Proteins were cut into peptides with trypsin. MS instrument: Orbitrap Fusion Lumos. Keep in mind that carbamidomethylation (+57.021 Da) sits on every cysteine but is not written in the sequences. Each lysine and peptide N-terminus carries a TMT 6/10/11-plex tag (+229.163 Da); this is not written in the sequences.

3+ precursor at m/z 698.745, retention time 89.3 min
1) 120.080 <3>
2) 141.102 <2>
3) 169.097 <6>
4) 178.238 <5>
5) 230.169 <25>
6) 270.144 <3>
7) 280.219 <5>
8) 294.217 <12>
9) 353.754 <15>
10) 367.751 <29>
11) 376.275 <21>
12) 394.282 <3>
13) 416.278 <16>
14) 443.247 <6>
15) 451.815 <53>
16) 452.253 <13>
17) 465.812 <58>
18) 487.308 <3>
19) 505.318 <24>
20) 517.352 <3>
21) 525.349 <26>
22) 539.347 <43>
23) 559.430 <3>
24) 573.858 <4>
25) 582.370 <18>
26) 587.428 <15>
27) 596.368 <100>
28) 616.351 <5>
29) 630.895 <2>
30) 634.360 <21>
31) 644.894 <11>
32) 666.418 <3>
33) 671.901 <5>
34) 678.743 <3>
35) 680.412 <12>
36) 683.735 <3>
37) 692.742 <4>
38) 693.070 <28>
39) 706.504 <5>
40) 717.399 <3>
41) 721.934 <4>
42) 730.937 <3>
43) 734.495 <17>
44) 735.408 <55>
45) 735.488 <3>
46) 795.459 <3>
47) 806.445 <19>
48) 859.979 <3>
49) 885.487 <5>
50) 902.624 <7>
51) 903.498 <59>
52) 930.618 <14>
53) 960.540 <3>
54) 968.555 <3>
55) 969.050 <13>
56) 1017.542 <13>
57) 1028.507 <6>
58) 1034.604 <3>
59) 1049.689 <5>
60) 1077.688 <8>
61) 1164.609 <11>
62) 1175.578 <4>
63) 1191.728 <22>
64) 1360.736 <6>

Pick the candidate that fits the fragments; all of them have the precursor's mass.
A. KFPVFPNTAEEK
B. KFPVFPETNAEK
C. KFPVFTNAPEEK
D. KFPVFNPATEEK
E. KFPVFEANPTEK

Answer: D
Matched b and y ions by option: 20 for A, 16 for B, 18 for C, 26 for D and 16 for E.

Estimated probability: 0.99
Assigned peaks:
mz,ion
120.080,imm F
141.102,int. PA-CO
169.097,int. PA
230.169,tag ion
270.144,int. PAT
294.217,b1++
367.751,b2++
376.275,y1
416.278,b3++
443.247,y6-H2O++
452.253,y6++
465.812,b4++
487.308,y2-H2O
505.318,y2
539.347,b5++
559.430,a1
587.428,b1
596.368,b6++
616.351,y3-H2O
634.360,y3
644.894,b7++
671.901,b8-NH3++
680.412,b8++
692.742,precursor-H2O+++
693.070,precursor-NH3+++
706.504,a2
717.399,y4-H2O
721.934,b9-H2O++
730.937,b9++
734.495,b2
735.408,y4
795.459,b10++
806.445,y5
859.979,b11++
885.487,y6-H2O
902.624,a4
903.498,y6
930.618,b4
1017.542,y7
1049.689,a5
1077.688,b5
1164.609,y8
1191.728,b6
1360.736,y10